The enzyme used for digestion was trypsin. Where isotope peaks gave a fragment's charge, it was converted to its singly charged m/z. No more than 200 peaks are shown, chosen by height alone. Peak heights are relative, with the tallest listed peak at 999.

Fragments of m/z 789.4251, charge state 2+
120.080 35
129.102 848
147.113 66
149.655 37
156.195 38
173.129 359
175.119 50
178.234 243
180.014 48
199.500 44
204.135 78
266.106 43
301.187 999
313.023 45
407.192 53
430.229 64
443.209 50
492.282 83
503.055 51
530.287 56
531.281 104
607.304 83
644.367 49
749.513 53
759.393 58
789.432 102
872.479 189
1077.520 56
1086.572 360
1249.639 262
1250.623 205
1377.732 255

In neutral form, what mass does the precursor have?
1576.836 Da [(m/z − 1.00728) × 2].

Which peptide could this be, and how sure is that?
SIKYDVIDITEPGK
Confidence in the match: 0.99
Next best: n/a

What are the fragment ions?
y1-18: 129.102
y1: 147.113
a2: 173.129
y2: 204.135
y3: 301.187
internal KYD: 407.192
y4: 430.229
b4: 492.282
y5: 531.281
b5: 607.304
y6: 644.367
y7: 759.393
parent^2+: 789.432
y8: 872.479
y10: 1086.572
y11: 1249.639
y12: 1377.732